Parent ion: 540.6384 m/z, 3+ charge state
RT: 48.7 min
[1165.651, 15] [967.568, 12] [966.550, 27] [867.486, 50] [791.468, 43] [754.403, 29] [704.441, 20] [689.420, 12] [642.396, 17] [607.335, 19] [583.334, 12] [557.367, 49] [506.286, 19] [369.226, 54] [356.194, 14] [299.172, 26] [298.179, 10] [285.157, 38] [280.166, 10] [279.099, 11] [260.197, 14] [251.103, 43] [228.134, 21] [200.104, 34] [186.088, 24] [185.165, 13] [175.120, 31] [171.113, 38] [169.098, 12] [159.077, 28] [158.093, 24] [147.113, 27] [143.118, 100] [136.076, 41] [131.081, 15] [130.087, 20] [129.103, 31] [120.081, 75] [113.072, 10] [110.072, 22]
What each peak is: 175.12 [y1]; 369.23 [y3]; 506.29 [y4]; 607.34 [y5]; 754.40 [y6]; 867.49 [y7]; 966.55 [y8]; 1165.65 [y10]; 583.33 [y10^2]; 171.11 [b2]; 285.16 [b3]; 356.19 [b4]; 158.09 [y1-17]; 143.12 [a2]; 186.09 [int(NA)]; 200.10 [int(AQ)]; 228.13 [int(LN)]; 299.17 [int(LNA)]; 110.07 [imm(H)]; 120.08 [imm(F)]
Leading candidate: GLNAVAQVLFTHPPR
Probability correct: 99%
Next best: none in contention
Theoretical neutral mass: 1618.8944 Da | Error: -0.6 ppm | Explained intensity: 60%

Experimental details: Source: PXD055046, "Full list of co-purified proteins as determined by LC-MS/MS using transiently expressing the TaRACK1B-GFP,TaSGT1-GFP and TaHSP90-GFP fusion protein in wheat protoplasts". The biological source of the sample is Triticum aestivum. Experimental condition: material: protoplasts; genotype: transient expression of TaSGT1-GFP; treatment: bait TaSGT1-GFP; time: 16 h after transfection; extract: immunoprecipitation eluate. The digest was prepared with trypsin. Fragmented using HCD.